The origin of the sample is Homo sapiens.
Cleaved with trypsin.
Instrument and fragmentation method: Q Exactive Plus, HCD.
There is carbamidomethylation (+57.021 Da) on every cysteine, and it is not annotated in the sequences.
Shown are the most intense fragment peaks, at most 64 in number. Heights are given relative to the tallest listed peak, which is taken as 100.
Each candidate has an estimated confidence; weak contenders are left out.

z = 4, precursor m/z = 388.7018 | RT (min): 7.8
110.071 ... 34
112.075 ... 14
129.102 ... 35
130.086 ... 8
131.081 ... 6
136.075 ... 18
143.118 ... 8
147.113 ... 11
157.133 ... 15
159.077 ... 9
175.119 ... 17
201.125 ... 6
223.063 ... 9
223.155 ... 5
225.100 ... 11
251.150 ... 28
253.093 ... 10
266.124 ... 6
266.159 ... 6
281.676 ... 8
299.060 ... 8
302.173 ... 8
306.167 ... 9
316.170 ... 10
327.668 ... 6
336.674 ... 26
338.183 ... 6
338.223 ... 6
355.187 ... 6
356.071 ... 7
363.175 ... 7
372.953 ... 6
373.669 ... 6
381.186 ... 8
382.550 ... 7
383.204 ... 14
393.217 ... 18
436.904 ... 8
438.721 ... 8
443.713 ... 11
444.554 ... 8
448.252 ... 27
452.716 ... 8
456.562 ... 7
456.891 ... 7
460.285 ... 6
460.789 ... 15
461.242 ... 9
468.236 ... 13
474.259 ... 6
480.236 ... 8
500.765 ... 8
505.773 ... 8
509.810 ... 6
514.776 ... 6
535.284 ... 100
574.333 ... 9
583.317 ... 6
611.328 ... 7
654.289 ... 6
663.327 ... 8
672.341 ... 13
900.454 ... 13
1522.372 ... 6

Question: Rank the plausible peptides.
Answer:
- LASDHKDIHSSVSR 99%

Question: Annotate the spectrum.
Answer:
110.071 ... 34 imm H
112.075 ... 14 n/a
129.102 ... 35 n/a
130.086 ... 8 n/a
131.081 ... 6 int. AS-CO
136.075 ... 18 n/a
143.118 ... 8 n/a
147.113 ... 11 n/a
157.133 ... 15 a2
159.077 ... 9 int. AS
175.119 ... 17 y1
201.125 ... 6 n/a
223.063 ... 9 n/a
223.155 ... 5 int. IH-CO
225.100 ... 11 int. HS
251.150 ... 28 int. IH
253.093 ... 10 int. DH
266.124 ... 6 n/a
266.159 ... 6 int. HK
281.676 ... 8 n/a
299.060 ... 8 n/a
302.173 ... 8 n/a
306.167 ... 9 n/a
316.170 ... 10 n/a
327.668 ... 6 y6-H2O(2+)
336.674 ... 26 y6(2+)
338.183 ... 6 int. IHS
338.223 ... 6 n/a
355.187 ... 6 n/a
356.071 ... 7 n/a
363.175 ... 7 n/a
372.953 ... 6 n/a
373.669 ... 6 n/a
381.186 ... 8 int. DHK
382.550 ... 7 n/a
383.204 ... 14 n/a
393.217 ... 18 y7(2+)
436.904 ... 8 n/a
438.721 ... 8 n/a
443.713 ... 11 n/a
444.554 ... 8 n/a
448.252 ... 27 y4
452.716 ... 8 n/a
456.562 ... 7 y12(3+)
456.891 ... 7 n/a
460.285 ... 6 n/a
460.789 ... 15 n/a
461.242 ... 9 n/a
468.236 ... 13 n/a
474.259 ... 6 n/a
480.236 ... 8 y13(3+)
500.765 ... 8 n/a
505.773 ... 8 y9-H2O(2+)
509.810 ... 6 n/a
514.776 ... 6 y9(2+)
535.284 ... 100 y5
574.333 ... 9 n/a
583.317 ... 6 n/a
611.328 ... 7 n/a
654.289 ... 6 n/a
663.327 ... 8 n/a
672.341 ... 13 y6
900.454 ... 13 y8
1522.372 ... 6 n/a

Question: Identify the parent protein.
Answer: E3 ubiquitin-protein transferase RMND5A (RMND5A, Q9H871), residues 75 to 88 (other genes whose proteins hold it: 1).

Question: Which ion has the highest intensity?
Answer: For m/z 535.284, the assignment is y5: the last 5 residues (SSVSR), charge 1+.